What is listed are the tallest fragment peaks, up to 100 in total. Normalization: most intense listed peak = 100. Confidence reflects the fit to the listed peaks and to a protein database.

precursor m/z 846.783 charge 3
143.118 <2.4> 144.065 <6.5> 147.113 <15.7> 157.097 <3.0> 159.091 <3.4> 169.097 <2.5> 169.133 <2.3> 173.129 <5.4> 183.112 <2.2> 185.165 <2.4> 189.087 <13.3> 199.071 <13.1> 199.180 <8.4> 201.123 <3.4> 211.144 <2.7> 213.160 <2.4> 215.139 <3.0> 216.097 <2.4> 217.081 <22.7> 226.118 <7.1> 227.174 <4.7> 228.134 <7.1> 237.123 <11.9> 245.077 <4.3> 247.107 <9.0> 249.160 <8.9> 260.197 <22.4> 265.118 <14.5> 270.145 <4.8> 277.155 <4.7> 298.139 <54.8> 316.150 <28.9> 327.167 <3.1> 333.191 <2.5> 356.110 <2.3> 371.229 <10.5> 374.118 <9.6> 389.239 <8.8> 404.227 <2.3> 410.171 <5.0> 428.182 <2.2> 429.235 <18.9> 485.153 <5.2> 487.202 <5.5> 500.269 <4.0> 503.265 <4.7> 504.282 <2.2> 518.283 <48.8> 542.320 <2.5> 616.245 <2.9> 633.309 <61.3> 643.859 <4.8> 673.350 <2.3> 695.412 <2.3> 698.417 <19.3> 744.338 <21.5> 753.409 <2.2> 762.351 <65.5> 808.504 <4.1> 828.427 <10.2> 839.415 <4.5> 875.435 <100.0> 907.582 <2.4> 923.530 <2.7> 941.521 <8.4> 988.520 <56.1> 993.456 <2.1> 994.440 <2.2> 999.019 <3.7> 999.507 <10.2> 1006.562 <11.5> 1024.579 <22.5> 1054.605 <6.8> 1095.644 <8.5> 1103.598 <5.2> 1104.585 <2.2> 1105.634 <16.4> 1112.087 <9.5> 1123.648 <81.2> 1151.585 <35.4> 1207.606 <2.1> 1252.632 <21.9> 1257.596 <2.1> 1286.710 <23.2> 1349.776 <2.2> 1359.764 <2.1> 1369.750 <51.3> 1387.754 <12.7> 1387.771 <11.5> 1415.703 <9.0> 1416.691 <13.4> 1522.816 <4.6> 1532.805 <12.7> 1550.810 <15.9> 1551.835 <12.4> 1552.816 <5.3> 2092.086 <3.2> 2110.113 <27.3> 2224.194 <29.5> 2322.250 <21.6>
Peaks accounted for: 147.113 y1 +K, 260.197 y2 +L, 389.239 y3 +E, 518.283 y4 +E, 633.309 y5 +N[+0.9840], 762.351 y6 +E, 875.435 y7 +L, 988.520 y8 +I, 1151.585 y9 +Y, 1252.632 y10 +T, 1415.703 y11 +Y, 999.019 y16 2+, 2110.113 y17 +I, 1112.087 y18 2+ +L, 2322.250 y19 +V, 217.081 b2 +DT, 316.150 b3 +V, 429.235 b4 +L, 542.320 b5 +I, 698.417 b6 +R, 923.530 b8 +PQ, 1024.579 b9 +T, 1123.648 b10 +V, 1286.710 b11 +Y, 643.859 b11 2+, 1387.754 b12 +T, 1550.810 b13 +Y, 371.229 y3-H2O, 500.269 y4-H2O, 744.338 y6-H2O, 2092.086 y17-H2O, 199.071 b2-H2O, 298.139 b3-H2O, 1006.562 b9-H2O, 504.282 b9-NH3 2+, 1105.634 b10-H2O, 1369.750 b12-H2O, 1532.805 b13-H2O, 189.087 a2, 1095.644 a10, 1359.764 a12, 1522.816 a13, 173.129 internal TV-CO, 183.112 internal TV-H2O, 185.165 internal VL-CO, 199.180 internal LI-CO, 201.123 internal TV, 213.160 internal VL, 226.118 internal PQ, 227.174 internal LI, 237.123 internal YT-CO, 245.077 internal EN[+0.9840], 247.107 internal YT-H2O, 249.160 internal YI-CO, 265.118 internal YT, 277.155 internal YI, 327.167 internal PQT, 356.110 internal EN[+0.9840]E-H2O, 374.118 internal EN[+0.9840]E, 410.171 internal YTY-H2O, 428.182 internal YTY, 487.202 internal LEN[+0.9840]E
Proposed sequence: DTVLIRPQTVYTYILEN[+0.9840]EELK
Posterior probability: 0.99
Mods: deamidation on N17 | Formula: C115H184N26O38 | Monoisotopic mass: 2537.3265 Da | Cleavages seen: 18 of 20 | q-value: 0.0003 | Order not fixed by the main ion series: D1-T2, P7-Q8

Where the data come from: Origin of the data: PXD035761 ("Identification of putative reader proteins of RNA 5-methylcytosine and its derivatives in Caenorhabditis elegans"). The sample material stems from Caenorhabditis elegans. Conditions of this sample: material: whole worm lysate, RNA bait pulldown; time: gravid adult; medium: NGM plates with E. coli HB101. Proteins were cut into peptides with trypsin. Acquisition instrument: Q Exactive. Charge deconvolution was applied to those fragments whose charge was readable.